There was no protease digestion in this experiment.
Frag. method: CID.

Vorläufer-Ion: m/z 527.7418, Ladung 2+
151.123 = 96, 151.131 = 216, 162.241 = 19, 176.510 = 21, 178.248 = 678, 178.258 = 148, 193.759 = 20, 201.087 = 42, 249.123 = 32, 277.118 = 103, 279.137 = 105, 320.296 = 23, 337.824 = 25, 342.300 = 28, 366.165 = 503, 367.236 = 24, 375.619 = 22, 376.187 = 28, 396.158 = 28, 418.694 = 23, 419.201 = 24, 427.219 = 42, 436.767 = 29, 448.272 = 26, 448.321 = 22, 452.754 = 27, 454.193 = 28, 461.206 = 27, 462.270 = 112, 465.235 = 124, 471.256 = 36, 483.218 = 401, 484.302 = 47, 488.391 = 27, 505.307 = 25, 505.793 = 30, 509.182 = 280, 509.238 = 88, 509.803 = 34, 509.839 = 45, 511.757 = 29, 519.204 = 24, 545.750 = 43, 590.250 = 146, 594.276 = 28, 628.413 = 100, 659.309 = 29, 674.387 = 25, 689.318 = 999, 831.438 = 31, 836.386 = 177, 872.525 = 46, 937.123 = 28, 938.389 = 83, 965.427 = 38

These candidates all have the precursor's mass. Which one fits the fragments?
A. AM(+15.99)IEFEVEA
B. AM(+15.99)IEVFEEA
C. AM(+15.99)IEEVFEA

Candidate C, AM(+15.99)IEEVFEA. Compare the matched b and y ions: 4 for A, 4 for B and 8 for C.

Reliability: almost certain, 99%
Fragment assignments: 201.087 (y2-H2O), 366.165 (y3), 376.187 (internal-EVF), 461.206 (b4), 465.235 (y4), 590.250 (b5), 594.276 (y5), 689.318 (b6), 836.386 (b7), 965.427 (b8)